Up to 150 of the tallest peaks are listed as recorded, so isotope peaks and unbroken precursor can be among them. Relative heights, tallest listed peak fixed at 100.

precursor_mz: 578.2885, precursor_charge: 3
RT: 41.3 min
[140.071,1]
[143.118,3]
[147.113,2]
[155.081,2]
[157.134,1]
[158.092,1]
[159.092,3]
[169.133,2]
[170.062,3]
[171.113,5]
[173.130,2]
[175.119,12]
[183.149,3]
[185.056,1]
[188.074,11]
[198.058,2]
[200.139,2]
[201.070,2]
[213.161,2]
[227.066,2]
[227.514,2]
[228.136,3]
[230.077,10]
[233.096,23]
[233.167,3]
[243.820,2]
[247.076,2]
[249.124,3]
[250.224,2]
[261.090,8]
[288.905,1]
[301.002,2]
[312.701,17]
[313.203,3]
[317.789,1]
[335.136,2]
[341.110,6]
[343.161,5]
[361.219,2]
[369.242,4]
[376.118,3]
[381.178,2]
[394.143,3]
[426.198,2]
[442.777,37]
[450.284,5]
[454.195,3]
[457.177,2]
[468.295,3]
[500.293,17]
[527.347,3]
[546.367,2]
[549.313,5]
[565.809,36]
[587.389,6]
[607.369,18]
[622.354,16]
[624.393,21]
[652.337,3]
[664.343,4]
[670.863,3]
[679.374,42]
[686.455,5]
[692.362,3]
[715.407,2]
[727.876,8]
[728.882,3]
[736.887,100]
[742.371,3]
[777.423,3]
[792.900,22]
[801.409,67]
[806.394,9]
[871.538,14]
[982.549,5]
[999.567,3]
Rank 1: MEDNLMDFLPPVRR (0.99)
Modifications: none; Formula: C75H121N21O22S2; Calculated monoisotopic mass: 1731.8436 Da; Matched intensity: 77%; Backbone bonds with an ion: 11 of 13; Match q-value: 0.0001
Explained peaks: 736.89: y12^2 | 801.41: y13^2 | 679.37: y11^2 | 442.78: y7^2 | 565.81: y9^2 | 233.10: a2 | 792.90: y13-17^2 | 624.39: y5 | 607.37: y5-17 | 312.70: y5^2 | 500.29: y8^2 | 622.35: y10^2 | 175.12: y1 | 230.08: internal DN | 261.09: b2 | 727.88: y12-18^2 | 982.55: y8-17 | 343.16: internal DNL | 450.28: internal PPVR | 369.24: y6^2 | 394.14: internal MDF | 376.12: b3 | 313.20: y5^2 13C | 527.35: y4 | 670.86: y11-17^2 | 999.57: y8 | 228.14: internal NL | 247.08: internal MD | 200.14: internal NL-28 | 158.09: y1-17

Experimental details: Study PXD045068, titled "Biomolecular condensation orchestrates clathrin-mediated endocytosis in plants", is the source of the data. Organism of origin: Arabidopsis thaliana. Sample conditions: strain: PSB-D; material: cell suspension culture. Protein cleavage by trypsin. The instrument in this experiment was Q Exactive.